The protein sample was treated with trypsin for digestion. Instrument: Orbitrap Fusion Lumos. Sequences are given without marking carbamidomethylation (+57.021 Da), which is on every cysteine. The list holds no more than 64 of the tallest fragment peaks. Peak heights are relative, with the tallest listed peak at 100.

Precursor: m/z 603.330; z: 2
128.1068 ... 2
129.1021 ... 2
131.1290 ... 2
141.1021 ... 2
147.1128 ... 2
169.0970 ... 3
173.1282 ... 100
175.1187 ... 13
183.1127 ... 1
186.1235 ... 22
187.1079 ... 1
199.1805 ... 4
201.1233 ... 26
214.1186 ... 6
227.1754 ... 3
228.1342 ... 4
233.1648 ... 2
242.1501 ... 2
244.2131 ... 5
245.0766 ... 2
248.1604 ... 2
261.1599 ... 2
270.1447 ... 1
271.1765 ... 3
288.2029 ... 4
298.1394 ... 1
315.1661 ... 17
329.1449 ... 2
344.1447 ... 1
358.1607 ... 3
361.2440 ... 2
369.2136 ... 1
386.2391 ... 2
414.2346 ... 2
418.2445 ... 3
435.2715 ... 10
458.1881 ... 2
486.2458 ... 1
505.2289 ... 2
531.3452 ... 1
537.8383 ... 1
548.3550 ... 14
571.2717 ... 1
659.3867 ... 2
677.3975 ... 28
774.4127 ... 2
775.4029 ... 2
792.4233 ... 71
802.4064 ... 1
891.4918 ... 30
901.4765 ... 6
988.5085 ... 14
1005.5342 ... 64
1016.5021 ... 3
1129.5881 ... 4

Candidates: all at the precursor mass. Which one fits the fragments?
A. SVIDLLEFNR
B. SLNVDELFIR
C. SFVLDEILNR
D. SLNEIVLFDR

Candidate B. Matching b and y ions: 2 for A, 11 for B, 1 for C and 5 for D.

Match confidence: confident
Matched peaks: 173.1282 is a2; 175.1187 is y1; 183.1127 is b2-H2O; 186.1235 is int NV-CO; 201.1233 is b2; 214.1186 is int NV; 228.1342 is int LN; 233.1648 is int LF-CO; 245.0766 is int DE; 261.1599 is int LF; 271.1765 is y2-NH3; 288.2029 is y2; 298.1394 is b3-NH3; 315.1661 is b3; 329.1449 is int NVD; 344.1447 is int VDE; 358.1607 is int DEL; 386.2391 is a4; 414.2346 is b4; 418.2445 is y3-NH3; 435.2715 is y3; 458.1881 is int NVDE; 505.2289 is int DELF; 548.3550 is y4; 659.3867 is y5-H2O; 677.3975 is y5; 774.4127 is y6-H2O; 775.4029 is y6-NH3; 792.4233 is y6; 891.4918 is y7; 988.5085 is y8-NH3; 1005.5342 is y8